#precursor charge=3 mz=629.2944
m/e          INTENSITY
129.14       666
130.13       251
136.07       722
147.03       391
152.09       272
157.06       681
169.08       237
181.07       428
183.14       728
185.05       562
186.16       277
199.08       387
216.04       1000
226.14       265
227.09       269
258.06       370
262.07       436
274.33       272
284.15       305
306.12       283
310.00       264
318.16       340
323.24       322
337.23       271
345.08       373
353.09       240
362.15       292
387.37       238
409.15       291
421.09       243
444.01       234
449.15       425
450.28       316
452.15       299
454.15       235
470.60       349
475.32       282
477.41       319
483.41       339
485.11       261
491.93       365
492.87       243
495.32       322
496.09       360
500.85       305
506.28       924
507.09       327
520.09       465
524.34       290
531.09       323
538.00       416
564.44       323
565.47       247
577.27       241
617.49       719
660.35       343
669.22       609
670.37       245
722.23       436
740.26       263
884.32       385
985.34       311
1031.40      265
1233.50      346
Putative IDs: {"SPVGKS[+79.9663]PPATGSAYGSSQK": 0.95}
Modified residues: phosphorylation on S6
Molecular formula: C77H125N22O31P
Error: -0.3 ppm
Protein's organism: Mus musculus
Measured neutral mass: 1884.861 Da
Peak annotations: 136.07 is Imm-Y; 147.03 is y1; 157.06 is a2; 185.05 is b2; 284.15 is b3; 318.16 is b7-98(2+); 362.15 is y3; 449.15 is y4; 452.15 is b5-17; 506.28 is y5; 507.09 is y5 iso1; 577.27 is y12(2+); 660.35 is y14-98(2+); 669.22 is y6; 740.26 is y7; 884.32 is y9; 985.34 is y10

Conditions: The specimen is from Mus musculus. Conditions of this sample: material: endothelial cells; extract: phosphopeptide enrichment, TiO2. MS used: Orbitrap Fusion Lumos. Fragments were measured at unit resolution, so match them within 0.5 m/z.